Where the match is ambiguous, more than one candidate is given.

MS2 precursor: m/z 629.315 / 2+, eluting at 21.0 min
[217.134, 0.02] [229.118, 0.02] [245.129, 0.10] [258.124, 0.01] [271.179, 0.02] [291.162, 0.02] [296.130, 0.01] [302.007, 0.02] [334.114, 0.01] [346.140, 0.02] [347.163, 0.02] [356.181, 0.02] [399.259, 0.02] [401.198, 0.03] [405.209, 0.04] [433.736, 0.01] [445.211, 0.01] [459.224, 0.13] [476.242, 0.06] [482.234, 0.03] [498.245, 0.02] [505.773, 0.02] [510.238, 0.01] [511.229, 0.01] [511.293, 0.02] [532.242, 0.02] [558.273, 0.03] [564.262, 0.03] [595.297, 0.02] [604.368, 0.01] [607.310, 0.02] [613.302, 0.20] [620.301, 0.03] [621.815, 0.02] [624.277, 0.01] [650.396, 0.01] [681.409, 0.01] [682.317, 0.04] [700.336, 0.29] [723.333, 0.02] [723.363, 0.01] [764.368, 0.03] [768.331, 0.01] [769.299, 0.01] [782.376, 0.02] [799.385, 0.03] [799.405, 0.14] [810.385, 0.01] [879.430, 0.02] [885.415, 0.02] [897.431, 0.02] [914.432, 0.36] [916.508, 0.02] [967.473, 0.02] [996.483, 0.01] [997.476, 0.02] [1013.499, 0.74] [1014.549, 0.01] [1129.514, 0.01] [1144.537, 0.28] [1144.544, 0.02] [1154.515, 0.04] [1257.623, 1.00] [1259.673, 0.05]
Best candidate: LMVDVSHANSGK
Posterior probability: 65%
Lower-ranked matches: IMVDVSHANSGK - 35%
Leucine and isoleucine cannot be told apart here.
Observed mass: 1256.615 Da
Matched peaks, taking the likeliest candidate:
217.134 a2+
245.129 b2+
291.162 y3+
346.140 int MVD
405.209 y4+
445.211 int MVDV
459.224 b4+
476.242 y5+
498.245 y10-H2O++
564.262 y11-NH3++
595.297 y6-H2O+
613.302 y6+
620.301 p-H2O++
682.317 y7-H2O+
700.336 y7+
764.368 b7-H2O+
782.376 b7+
799.405 y8+
914.432 y9+
967.473 b9+
996.483 y10-NH3+
1013.499 y10+
1144.544 y11+
1257.623 p+

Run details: The sample under study is from Caulobacter vibrioides NA1000. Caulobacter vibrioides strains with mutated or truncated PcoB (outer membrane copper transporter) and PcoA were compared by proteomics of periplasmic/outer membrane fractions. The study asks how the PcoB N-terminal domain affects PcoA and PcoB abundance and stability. Sample details: strain: NA1000; medium: PYE. The digest was prepared with trypsin. Mass spectrometer: timsTOF Pro.